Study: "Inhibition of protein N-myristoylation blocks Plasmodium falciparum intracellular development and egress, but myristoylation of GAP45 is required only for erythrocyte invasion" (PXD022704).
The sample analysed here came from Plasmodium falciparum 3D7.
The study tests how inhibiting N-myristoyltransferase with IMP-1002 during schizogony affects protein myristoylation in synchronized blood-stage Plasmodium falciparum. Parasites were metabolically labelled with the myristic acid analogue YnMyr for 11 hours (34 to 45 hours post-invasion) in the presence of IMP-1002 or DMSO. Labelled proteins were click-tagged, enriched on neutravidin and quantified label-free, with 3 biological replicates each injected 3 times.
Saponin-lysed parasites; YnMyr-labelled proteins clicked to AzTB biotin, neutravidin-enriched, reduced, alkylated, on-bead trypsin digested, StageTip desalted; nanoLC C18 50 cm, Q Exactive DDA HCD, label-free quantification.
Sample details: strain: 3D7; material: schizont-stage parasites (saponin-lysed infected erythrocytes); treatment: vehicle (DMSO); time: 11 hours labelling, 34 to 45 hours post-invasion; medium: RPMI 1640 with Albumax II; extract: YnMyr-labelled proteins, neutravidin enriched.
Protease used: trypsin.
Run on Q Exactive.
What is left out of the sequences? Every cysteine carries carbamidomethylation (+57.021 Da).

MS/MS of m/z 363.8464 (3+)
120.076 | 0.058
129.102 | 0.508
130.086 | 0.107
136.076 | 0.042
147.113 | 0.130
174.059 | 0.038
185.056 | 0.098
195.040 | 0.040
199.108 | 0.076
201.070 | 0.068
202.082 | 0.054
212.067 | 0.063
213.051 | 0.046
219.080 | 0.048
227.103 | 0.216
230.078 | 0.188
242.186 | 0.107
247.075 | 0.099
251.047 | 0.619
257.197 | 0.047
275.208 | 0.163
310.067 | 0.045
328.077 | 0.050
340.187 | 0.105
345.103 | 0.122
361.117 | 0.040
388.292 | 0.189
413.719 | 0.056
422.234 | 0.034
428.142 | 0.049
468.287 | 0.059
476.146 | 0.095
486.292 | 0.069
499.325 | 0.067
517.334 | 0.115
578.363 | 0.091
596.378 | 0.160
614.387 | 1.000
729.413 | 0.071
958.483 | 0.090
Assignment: MDNDPEIKK [almost certain]
Modified residues: none; Mass error: +0.1 ppm; Bonds covered: 8 of 8; Protein match: Monocarboxylate transporter, putative (PF3D7_0926400, C0H564); Neutral mass: 1088.517 Da
Ions assigned:
120.076 | 0.058 (none)
129.102 | 0.508 (y1-H2O)
130.086 | 0.107 (y1-NH3)
136.076 | 0.042 (none)
147.113 | 0.130 (y1)
174.059 | 0.038 (none)
185.056 | 0.098 (none)
195.040 | 0.040 (none)
199.108 | 0.076 (internal-PE-CO)
201.070 | 0.068 (none)
202.082 | 0.054 (internal-DN-CO)
212.067 | 0.063 (none)
213.051 | 0.046 (none)
219.080 | 0.048 (a2)
227.103 | 0.216 (internal-PE)
230.078 | 0.188 (internal-DN)
242.186 | 0.107 (internal-IK)
247.075 | 0.099 (b2)
251.047 | 0.619 (none)
257.197 | 0.047 (y2-H2O)
275.208 | 0.163 (y2)
310.067 | 0.045 (none)
328.077 | 0.050 (none)
340.187 | 0.105 (internal-PEI)
345.103 | 0.122 (internal-DND)
361.117 | 0.040 (b3)
388.292 | 0.189 (y3)
413.719 | 0.056 (y7-NH3++)
422.234 | 0.034 (y7++)
428.142 | 0.049 (none)
468.287 | 0.059 (none)
476.146 | 0.095 (b4)
486.292 | 0.069 (none)
499.325 | 0.067 (y4-H2O)
517.334 | 0.115 (y4)
578.363 | 0.091 (none)
596.378 | 0.160 (y5-H2O)
614.387 | 1.000 (y5)
729.413 | 0.071 (y6)
958.483 | 0.090 (y8)